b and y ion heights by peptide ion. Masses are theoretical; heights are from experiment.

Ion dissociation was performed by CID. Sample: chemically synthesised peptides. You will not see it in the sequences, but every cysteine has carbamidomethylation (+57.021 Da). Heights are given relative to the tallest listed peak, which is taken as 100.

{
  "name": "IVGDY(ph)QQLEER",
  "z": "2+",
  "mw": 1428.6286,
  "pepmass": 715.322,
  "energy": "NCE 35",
  "msms": {"609.245": [100, "y9(2+)"], "1217.483": [83, "y9"], "658.780": [40, "y10(2+)"], "433.204": [36, "y3"], "546.288": [21, "y4"], "674.347": [17, "y5"], "1045.435": [17, "y7"], "304.162": [16, "y2"], "802.405": [13, "y6"], "997.439": [12, "b8"], "1160.462": [10, "y8"], "1126.482": [8, "b9"], "884.355": [7, "b7"], "213.160": [5, "b2"], "385.208": [5, "b4"], "628.238": [5, "b5"], "756.296": [5, "b6"], "1255.524": [4, "b10"], "270.181": [2, "b3"], "523.221": [2, "y7(2+)"], "580.735": [2, "y8(2+)"]}
}

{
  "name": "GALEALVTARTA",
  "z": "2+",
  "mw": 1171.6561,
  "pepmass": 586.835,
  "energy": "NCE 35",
  "msms": {"542.311": [100, "b11(2+)"], "491.788": [92, "b10(2+)"], "982.568": [65, "b10"], "519.289": [62, "y5"], "654.382": [38, "b7"], "555.314": [34, "b6"], "755.430": [30, "b8"], "418.241": [28, "y4"], "618.357": [25, "y6"], "347.204": [22, "y3"], "442.230": [18, "b5"], "371.193": [16, "b4"], "826.467": [16, "b9"], "191.103": [13, "y2"], "731.441": [12, "y7"], "558.325": [10, "y11(2+)"], "522.806": [9, "y10(2+)"], "802.478": [8, "y8"], "242.150": [4, "b3"], "401.743": [2, "y8(2+)"], "466.264": [2, "y9(2+)"], "931.521": [2, "y9"]}
}

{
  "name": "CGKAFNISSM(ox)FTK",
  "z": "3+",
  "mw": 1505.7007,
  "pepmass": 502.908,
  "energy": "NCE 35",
  "msms": {"716.328": [100, "y6"], "396.197": [44, "b7(2+)"], "629.296": [34, "y5"], "678.303": [31, "b6"], "439.713": [18, "b8(2+)"], "358.668": [16, "y6(2+)"], "680.805": [11, "b12(2+)"], "339.655": [9, "b6(2+)"], "630.281": [9, "b11(2+)"], "791.387": [9, "b7"], "415.210": [7, "y7(2+)"], "483.229": [7, "b9(2+)"], "542.264": [7, "y4"], "829.412": [6, "y7"], "395.229": [4, "y3"], "417.191": [4, "b4"], "564.260": [3, "b5"], "248.160": [2, "y2"], "315.152": [2, "y5(2+)"], "472.231": [2, "y8(2+)"], "645.332": [2, "y11(2+)"], "346.154": [1, "b3"], "556.747": [1, "b10(2+)"], "673.842": [1, "y12(2+)"]}
}

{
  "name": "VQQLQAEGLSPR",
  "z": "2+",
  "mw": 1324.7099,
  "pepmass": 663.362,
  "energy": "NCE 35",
  "msms": {"967.521": [100, "b9"], "359.204": [93, "y3"], "1054.553": [46, "b10"], "529.309": [41, "y5"], "857.448": [40, "y8"], "272.172": [34, "y2"], "729.389": [29, "y7"], "970.532": [23, "y9"], "549.799": [22, "y10(2+)"], "597.336": [22, "b5"], "797.415": [22, "b7"], "469.277": [14, "b4"], "658.352": [9, "y6"], "472.288": [7, "y4"], "854.437": [7, "b8"], "1151.605": [7, "b11"], "613.828": [6, "y11(2+)"], "1098.590": [6, "y10"], "356.193": [5, "b3"], "228.134": [4, "b2"], "429.227": [2, "y8(2+)"], "485.769": [2, "y9(2+)"], "668.373": [2, "b6"], "365.198": [1, "y7(2+)"]}
}

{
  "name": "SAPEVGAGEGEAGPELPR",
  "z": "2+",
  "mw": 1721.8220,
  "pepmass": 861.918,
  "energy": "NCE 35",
  "msms": {"782.884": [100, "y16(2+)"], "1239.596": [25, "y13"], "668.373": [21, "y6"], "1111.538": [18, "y11"], "611.351": [16, "y5"], "925.474": [15, "y9"], "1451.665": [15, "b16"], "1112.485": [14, "b13"], "739.410": [13, "y7"], "1055.464": [13, "b12"], "1338.665": [9, "y14"], "984.427": [8, "b11"], "669.320": [7, "b8"], "798.363": [7, "b9"], "612.299": [6, "b7"], "1054.516": [5, "y10"], "1182.575": [5, "y12"], "272.172": [4, "y2"], "385.172": [4, "b4"], "484.240": [4, "b5"], "868.452": [2, "y8"]}
}

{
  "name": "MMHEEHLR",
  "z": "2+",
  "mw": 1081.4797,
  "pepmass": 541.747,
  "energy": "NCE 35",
  "msms": {"410.707": [100, "y6(2+)"], "683.347": [23, "y5"], "529.190": [20, "b4"], "554.305": [17, "y4"], "820.406": [16, "y6"], "476.227": [14, "y7(2+)"], "400.147": [9, "b3"], "425.262": [8, "y3"], "908.375": [5, "b7"], "658.232": [4, "b5"], "175.119": [3, "y1"], "288.203": [3, "y2"], "795.291": [3, "b6"], "329.620": [2, "b5(2+)"], "951.447": [2, "y7"], "263.088": [1, "b2"]}
}

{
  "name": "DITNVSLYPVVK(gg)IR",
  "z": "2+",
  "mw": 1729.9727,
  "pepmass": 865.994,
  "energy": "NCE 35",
  "msms": {"825.531": [100, "y6"], "988.594": [66, "y7"], "1188.710": [62, "y9"], "906.457": [21, "b8"], "543.277": [19, "b5"], "1101.678": [16, "y8"], "530.341": [12, "y3"], "743.393": [10, "b7"], "751.938": [7, "y12(2+)"], "1102.578": [6, "b10"], "629.409": [5, "y4"], "630.309": [5, "b6"], "808.480": [5, "y13(2+)"], "1287.778": [5, "y10"], "444.209": [4, "b4"], "594.859": [3, "y9(2+)"], "701.414": [3, "y11(2+)"], "1201.646": [3, "b11"], "288.203": [2, "y2"], "728.478": [2, "y5"], "1556.868": [2, "b13"], "494.801": [1, "y7(2+)"], "644.393": [1, "y10(2+)"], "1443.784": [1, "b12"]}
}

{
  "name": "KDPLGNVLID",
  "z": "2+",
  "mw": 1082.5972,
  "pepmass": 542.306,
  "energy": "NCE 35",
  "msms": {"475.787": [100, "b9(2+)"], "837.483": [61, "b8"], "419.245": [20, "b8(2+)"], "247.129": [16, "y2"], "724.399": [14, "b7"], "950.567": [10, "b9"], "454.266": [8, "b4"], "840.483": [7, "y8"], "360.213": [5, "y3"], "459.281": [5, "y4"], "625.330": [4, "b6"], "630.346": [4, "y6"], "244.129": [2, "b2"], "511.287": [2, "b5"], "362.703": [1, "b7(2+)"]}
}